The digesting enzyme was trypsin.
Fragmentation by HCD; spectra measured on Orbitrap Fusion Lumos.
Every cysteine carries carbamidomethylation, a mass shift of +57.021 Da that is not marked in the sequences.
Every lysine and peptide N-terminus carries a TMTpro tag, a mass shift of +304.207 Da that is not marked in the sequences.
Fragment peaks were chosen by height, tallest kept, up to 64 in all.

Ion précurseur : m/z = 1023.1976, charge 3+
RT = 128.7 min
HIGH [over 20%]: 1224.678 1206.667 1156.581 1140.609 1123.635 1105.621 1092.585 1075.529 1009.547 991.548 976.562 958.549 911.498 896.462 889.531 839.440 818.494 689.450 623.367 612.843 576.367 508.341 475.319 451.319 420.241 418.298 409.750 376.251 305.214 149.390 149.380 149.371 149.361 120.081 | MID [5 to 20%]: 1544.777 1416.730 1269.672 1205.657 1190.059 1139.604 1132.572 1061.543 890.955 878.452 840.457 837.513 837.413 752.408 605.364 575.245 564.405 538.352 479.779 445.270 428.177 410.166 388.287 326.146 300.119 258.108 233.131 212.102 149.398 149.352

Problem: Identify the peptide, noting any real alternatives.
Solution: AVTLEASFTPDSQFIM(ox)IGSEDGK
Confidence: almost certain, 99%
Other possibilities: none

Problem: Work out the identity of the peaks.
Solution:
896.462	y6
1224.678	b9
451.319	y1
508.341	y2
818.494	b5
889.531	b6
976.562	b7
1105.621	b8-H2O
623.367	y3
1009.547	y7
958.549	b7-H2O
839.440	y5
120.081	Imm-F
576.367	b3
689.450	b4
305.214	tag ion
1206.667	b9-H2O
1092.585	y8-CH4SO
475.319	b2
376.251	b1
1123.635	b8
1156.581	y8
428.177	int. PDSQ
878.452	y6-H2O
752.408	y4
300.119	int. PDS
1190.059	y19^2
575.245	int. PDSQF
1269.672	y9
1416.730	y10

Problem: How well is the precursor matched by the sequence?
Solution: From the calculated m/z, 1023.1978, an error of -0.2 ppm follows.

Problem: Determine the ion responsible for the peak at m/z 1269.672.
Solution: m/z 1269.672 corresponds to y9, i.e. the last 9 residues (IMIGSEDGK), charge 1+.

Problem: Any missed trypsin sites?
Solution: No missed cleavages.

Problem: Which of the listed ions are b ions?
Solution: b1, b2, b3, b4, b5, b6, b7, b8 and b9.